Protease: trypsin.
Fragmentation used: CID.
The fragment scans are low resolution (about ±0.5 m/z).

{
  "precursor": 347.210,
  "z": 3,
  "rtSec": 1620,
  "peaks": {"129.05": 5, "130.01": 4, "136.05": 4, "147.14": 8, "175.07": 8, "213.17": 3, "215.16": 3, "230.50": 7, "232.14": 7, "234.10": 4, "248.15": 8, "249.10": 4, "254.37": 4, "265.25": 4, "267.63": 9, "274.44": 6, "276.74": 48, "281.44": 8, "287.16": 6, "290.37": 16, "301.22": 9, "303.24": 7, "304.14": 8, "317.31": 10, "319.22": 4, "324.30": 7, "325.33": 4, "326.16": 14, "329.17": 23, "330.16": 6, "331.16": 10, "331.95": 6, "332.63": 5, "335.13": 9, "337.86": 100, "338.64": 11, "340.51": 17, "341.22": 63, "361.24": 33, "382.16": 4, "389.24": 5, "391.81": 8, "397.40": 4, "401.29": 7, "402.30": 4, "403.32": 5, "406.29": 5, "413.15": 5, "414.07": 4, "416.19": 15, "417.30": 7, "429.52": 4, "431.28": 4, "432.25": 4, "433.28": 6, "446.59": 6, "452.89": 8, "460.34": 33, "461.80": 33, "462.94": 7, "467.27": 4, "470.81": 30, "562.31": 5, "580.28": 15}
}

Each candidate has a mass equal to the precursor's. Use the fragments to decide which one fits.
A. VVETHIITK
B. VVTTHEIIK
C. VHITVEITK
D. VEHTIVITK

It's D: VEHTIVITK. Matched b and y ions by option: 6 for A, 3 for B, 6 for C and 14 for D.

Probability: 99%
Peaks accounted for: y1 147.14; y2 248.15; b6-H2O²⁺ 331.16; y6²⁺ 337.86; precursor-H2O³⁺ 341.22; y3 361.24; y7²⁺ 406.29; y4 460.34; y8-H2O²⁺ 461.80; b4 467.27; y8²⁺ 470.81; b5 580.28